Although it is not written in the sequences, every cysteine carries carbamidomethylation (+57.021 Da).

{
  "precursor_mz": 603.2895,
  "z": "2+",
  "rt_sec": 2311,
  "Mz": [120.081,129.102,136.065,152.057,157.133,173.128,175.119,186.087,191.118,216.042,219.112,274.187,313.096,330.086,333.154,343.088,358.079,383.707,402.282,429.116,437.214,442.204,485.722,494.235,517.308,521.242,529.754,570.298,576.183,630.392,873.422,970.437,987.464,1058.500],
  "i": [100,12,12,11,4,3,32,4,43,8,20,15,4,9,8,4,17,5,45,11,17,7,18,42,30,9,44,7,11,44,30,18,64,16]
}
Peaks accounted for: y1 +R 175.119 | y2 +V 274.187 | y3 +K 402.282 | y4 +D 517.308 | y5 +I 630.392 | y6 +Y[Phospho] 873.422 | y6++ 437.214 | y7 +N 987.464 | y7++ 494.235 | y8 +A 1058.500 | y8++ 529.754 | b2 +FA 219.112 | b3 +N 333.154 | b4 +Y[Phospho] 576.183 | y7-NH3 970.437 | y7-NH3++ 485.722 | y8-NH3++ 521.242 | a2 191.118 | AN internal 186.087 | NY[Phospho]-CO internal 330.086 | NY[Phospho] internal 358.079 | ANY[Phospho] internal 429.116 | immonium F 120.081 | immonium Y(ph) 216.042
Suggested sequence: FANY[Phospho]IDKVR
Match confidence: confident
Modified residues: phosphorylation on Y4
Elemental formula: C52H81N14O17P
Calculated mass: 1204.5642 Da
Backbone bonds with an ion: 8 of 8
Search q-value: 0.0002
Source protein: Vimentin (VIM, P08670)
Residues: 114-122
Taxon: Homo sapiens
Order not shown by the fragments: none

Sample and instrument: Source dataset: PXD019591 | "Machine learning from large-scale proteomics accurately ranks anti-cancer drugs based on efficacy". The sample under study is from Homo sapiens. Conditions of this sample: material: cancer cell line. The digestion used trypsin. Source instrument: Q Exactive Plus.